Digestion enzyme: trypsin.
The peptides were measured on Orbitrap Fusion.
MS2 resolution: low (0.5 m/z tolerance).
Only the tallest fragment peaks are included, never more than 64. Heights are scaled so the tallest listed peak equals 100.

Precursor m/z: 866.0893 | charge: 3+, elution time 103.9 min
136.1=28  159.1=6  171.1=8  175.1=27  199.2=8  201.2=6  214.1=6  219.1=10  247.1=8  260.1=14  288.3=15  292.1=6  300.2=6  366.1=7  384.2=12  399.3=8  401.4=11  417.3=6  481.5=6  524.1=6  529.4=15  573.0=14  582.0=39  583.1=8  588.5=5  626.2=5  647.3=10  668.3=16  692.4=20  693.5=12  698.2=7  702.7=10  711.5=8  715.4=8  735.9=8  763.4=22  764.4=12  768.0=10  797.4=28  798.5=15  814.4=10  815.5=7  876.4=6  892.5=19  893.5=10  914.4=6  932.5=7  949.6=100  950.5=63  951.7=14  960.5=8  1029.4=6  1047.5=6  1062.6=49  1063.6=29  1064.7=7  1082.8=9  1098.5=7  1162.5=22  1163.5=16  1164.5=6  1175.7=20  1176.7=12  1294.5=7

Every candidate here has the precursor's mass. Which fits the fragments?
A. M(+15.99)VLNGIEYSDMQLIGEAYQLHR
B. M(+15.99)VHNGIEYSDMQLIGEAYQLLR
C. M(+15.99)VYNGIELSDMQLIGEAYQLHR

Which one? B, M(+15.99)VHNGIEYSDMQLIGEAYQLLR. b and y ions matched: 3 for A, 26 for B and 5 for C.

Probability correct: 99%
Ion assignments:
ion	m/z
immonium Y	136.1
y1	175.1
y3^2	201.2
a2	219.1
b2	247.1
y2	288.3
b3-18	366.1
b3	384.2
b7^2	399.3
y3	401.4
y4	529.4
b10^2	582.0
y10^2	588.5
b11^2	647.3
b6	668.3
y5	692.4
y5 M+1	693.5
b12^2	711.5
y6	763.4
y6 M+1	764.4
b13^2	768.0
b7	797.4
b7 M+1	798.5
y7	892.5
y7 M+1	893.5
y8	949.6
y8 M+1	950.5
b8	960.5
b9-18	1029.4
b9	1047.5
y9	1062.6
y9 M+1	1063.6
b10	1162.5
b10 M+1	1163.5
y10	1175.7
y10 M+1	1176.7